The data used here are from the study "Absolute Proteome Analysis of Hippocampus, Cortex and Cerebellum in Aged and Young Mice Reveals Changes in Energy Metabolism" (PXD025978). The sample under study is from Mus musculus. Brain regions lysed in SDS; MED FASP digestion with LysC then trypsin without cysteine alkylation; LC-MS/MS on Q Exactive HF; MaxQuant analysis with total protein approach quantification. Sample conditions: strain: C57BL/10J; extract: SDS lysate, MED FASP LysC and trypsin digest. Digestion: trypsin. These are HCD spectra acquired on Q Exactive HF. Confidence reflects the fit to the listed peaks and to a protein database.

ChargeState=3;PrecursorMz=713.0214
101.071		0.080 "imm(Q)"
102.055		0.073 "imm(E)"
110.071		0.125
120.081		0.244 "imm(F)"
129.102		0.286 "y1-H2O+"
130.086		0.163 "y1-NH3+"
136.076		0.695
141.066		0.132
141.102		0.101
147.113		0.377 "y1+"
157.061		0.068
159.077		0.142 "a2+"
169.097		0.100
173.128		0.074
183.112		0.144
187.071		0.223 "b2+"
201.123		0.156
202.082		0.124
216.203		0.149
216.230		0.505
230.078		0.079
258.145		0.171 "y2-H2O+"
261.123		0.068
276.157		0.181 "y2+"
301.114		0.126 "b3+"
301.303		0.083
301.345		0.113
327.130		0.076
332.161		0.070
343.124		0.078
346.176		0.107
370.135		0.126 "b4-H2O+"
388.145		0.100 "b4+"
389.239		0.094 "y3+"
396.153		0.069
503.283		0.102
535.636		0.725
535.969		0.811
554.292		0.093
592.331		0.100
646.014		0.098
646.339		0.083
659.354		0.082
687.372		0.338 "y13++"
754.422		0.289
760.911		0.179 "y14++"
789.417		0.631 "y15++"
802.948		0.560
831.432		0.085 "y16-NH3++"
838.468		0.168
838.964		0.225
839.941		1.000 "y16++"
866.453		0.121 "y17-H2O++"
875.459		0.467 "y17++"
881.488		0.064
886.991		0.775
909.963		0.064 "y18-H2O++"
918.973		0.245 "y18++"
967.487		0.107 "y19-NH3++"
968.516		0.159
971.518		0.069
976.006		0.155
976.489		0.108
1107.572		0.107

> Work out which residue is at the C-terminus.
That is lysine (K).

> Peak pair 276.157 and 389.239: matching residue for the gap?
The spacing comes out at 113.082. That corresponds to leucine or isoleucine (L/I), residue mass 113.084.

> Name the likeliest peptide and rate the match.
ADNSATGFGTGTRALEQALEK [0.99]

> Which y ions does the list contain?
y1, y2, y3, y13, y14, y15, y16, y17 and y18.

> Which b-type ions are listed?
b2, b3 and b4.

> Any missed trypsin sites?
The number of missed sites is 1: after R13.